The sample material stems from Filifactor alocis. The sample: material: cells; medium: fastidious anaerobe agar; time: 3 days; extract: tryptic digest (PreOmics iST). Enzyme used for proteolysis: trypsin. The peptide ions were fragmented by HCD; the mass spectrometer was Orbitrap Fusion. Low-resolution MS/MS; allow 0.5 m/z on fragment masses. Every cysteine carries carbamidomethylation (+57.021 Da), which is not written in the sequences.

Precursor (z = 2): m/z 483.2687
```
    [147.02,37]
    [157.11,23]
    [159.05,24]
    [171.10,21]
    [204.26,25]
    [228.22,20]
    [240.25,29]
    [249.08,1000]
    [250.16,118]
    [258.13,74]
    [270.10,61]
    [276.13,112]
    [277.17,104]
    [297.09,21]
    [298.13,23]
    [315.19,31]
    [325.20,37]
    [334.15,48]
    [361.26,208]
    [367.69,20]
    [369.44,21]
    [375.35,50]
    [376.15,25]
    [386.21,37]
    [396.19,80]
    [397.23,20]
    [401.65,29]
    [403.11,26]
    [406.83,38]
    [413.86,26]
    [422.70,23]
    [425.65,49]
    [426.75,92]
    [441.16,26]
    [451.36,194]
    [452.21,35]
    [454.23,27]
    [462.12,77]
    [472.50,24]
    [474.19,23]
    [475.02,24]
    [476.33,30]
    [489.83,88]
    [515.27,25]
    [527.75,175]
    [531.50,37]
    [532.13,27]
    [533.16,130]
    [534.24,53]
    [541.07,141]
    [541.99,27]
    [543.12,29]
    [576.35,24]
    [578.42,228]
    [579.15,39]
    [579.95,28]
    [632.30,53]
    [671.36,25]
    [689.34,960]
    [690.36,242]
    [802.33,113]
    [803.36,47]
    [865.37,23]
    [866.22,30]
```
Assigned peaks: 147.02 y1+; 276.13 y2+; 533.16 y5+; 632.30 y6+; 689.34 y7+; 277.17 b2+; 334.15 b3+; 690.36 b7+; 515.27 y5-H2O+; 671.36 y7-H2O+; 249.08 a2+; 802.33 y8+ or b8-NH3+; 534.24 y5+ iso1
Ranking:
  YIGVASVEK: 99%
Mods: none
Chemical formula: C44H72N10O14
Monoisotopic mass: 964.5229 Da
Precursor mass error: -0.1 ppm
Matched intensity: 52%
Bond coverage: 5 of 8
Species: Filifactor alocis